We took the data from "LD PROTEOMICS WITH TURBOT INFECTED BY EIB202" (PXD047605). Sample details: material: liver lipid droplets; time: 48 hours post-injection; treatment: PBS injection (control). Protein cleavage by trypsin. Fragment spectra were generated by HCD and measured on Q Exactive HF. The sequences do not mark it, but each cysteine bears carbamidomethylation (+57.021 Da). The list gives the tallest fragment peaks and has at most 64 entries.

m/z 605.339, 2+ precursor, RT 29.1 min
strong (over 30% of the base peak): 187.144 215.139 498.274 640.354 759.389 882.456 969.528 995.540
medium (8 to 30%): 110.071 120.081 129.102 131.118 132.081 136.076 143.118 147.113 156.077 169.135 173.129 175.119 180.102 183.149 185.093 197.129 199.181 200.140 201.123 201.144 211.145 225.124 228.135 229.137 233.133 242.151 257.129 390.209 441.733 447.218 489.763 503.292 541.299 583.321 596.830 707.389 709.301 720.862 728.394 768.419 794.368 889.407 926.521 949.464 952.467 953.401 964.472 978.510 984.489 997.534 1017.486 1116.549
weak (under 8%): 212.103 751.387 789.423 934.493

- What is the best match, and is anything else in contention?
  1. TILNQHLNTR - 0.99

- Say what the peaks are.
  imm(H) (110.07), y1 (175.12), a2 (187.14), b2-H2O (197.13), int(LN-CO) (200.14), b2 (215.14), int(LN) (228.14), y3 (390.21), y7++ (441.73), y8-NH3++ (489.76), y8++ (498.27), y4 (503.29), p-NH3++ (596.83), y5 (640.35), b6 (707.39), y6-NH3 (751.39), y6 (768.42), y7 (882.46), y8-NH3 (978.51), y8 (995.54)